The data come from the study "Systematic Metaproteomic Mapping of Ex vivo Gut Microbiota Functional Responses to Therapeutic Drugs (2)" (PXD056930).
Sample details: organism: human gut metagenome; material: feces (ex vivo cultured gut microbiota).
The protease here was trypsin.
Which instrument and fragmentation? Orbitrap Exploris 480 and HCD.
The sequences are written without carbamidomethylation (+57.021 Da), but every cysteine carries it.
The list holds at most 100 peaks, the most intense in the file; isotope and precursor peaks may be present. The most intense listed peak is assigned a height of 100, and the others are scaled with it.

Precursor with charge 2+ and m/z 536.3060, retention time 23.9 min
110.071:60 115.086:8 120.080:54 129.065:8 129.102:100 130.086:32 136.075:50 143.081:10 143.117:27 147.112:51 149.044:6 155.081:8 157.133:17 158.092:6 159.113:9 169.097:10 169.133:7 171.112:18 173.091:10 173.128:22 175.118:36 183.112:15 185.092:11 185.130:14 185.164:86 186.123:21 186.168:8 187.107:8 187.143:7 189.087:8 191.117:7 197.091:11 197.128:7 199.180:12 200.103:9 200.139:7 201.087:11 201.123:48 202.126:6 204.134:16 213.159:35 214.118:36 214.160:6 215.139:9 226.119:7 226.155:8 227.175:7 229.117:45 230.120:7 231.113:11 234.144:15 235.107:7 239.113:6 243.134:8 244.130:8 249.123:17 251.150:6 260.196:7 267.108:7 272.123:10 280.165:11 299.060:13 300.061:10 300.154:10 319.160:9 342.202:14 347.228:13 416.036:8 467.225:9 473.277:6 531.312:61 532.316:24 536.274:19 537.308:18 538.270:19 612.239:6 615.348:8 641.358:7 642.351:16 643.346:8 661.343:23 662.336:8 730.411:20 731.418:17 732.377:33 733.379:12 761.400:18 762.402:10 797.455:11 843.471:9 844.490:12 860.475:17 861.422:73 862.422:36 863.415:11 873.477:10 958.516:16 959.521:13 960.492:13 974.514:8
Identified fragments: 129.102 (y1-H2O); 531.312 (y5); 147.112 (y1); 201.123 (a2); 229.117 (b2); 130.086 (y1-NH3); 532.316 (y5 M+1); 730.411 (y7); 731.418 (y7 M+1); 958.516 (y9); 234.144 (y2); 342.202 (b3); 347.228 (y3); 959.521 (y9 M+1); 300.154 (internal DIA); 230.120 (b2 M+1); 641.358 (y6-H2O); 202.126 (a2 M+1)
Match: IDIAQPSISK (prob. 99%)
Modifications: none | Theoretical neutral mass: 1070.5972 Da | Error: +0.3 ppm | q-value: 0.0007 | Neutral mass: 1070.597 Da | Stretches of unproven order: A4-Q5, P6-S7